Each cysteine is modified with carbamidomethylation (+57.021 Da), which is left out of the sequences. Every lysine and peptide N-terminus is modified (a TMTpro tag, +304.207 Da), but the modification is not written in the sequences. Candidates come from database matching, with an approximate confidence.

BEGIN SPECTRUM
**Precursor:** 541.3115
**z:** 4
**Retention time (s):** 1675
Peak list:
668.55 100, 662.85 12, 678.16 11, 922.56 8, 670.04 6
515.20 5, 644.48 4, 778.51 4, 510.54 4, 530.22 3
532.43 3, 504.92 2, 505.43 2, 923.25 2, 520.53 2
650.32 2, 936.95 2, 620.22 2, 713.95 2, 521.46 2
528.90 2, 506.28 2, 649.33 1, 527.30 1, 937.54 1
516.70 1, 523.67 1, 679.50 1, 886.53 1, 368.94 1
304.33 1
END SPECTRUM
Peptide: SEENTKEEKR (90%)
Modifications: only the fixed ones; Calculated monoisotopic mass: 2161.2160 Da; Error: +0.4 ppm; Share of listed intensity explained: 2%; Backbone bonds with an ion: 1 of 9; Taxon: Mus musculus; Order taken from the database: S1-E8, K9-R10
Interpreted peaks:
  778.51 b8^2

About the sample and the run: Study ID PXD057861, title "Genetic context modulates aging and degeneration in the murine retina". The sample was taken from Mus musculus. Proteins were digested with trypsin. MS instrument: Orbitrap Eclipse | fragmentation: CID. Fragment m/z values are accurate only to about 0.5.